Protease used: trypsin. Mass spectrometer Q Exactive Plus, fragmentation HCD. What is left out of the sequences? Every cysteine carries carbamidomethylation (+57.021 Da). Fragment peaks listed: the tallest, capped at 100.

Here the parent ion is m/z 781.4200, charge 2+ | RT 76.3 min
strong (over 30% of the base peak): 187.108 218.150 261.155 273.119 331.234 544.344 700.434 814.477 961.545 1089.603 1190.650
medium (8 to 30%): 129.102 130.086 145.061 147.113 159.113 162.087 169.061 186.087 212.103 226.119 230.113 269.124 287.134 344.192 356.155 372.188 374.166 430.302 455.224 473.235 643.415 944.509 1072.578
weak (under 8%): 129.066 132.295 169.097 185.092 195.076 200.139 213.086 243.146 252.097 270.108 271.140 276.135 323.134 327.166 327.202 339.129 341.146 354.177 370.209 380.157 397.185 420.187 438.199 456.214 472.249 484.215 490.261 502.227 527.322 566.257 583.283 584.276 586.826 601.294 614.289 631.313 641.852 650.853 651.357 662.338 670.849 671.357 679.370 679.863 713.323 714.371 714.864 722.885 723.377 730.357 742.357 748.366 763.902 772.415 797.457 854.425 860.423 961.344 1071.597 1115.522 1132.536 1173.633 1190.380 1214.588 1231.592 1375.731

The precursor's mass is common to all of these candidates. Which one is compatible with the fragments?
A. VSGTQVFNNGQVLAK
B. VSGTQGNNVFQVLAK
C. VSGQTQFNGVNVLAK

Candidate C, VSGQTQFNGVNVLAK. b and y ions that find a matching peak: 10 for A, 10 for B and 18 for C.

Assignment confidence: confident
Ion assignments: 129.102 is y1-H2O, 130.086 is y1-NH3, 145.061 is internal SG, 147.113 is y1, 159.113 is a2, 169.097 is b2-H2O, 186.087 is internal GQ, 187.108 is b2, 200.139 is y2-H2O, 212.103 is internal QT-H2O, 218.150 is y2, 226.119 is b3-H2O, 230.113 is internal QT, 269.124 is internal GQT-H2O, 271.140 is internal NGV, 273.119 is internal SGQ, 276.135 is internal QF, 287.134 is internal GQT, 327.202 is internal NVL, 331.234 is y3, 344.192 is a4, 354.177 is b4-H2O, 370.209 is internal GVNV, 372.188 is b4, 374.166 is internal SGQT, 430.302 is y4, 455.224 is b5-H2O, 473.235 is b5, 527.322 is y5-NH3, 544.344 is y5, 583.283 is b6-H2O, 586.826 is y11-H2O++, 601.294 is b6, 643.415 is y6, 650.853 is y12-H2O++, 651.357 is y12-H2O++ iso1, 679.370 is y13-H2O++, 700.434 is y7, 722.885 is y14-H2O++, 723.377 is y14-NH3++, 730.357 is b7-H2O, 748.366 is b7, 772.415 is precursor-H2O++, 797.457 is y8-NH3, 814.477 is y8, 961.545 is y9, 1072.578 is y10-NH3, 1089.603 is y10, 1132.536 is b11, 1173.633 is y11-NH3, 1190.650 is y11, 1214.588 is b12-NH3, 1375.731 is y13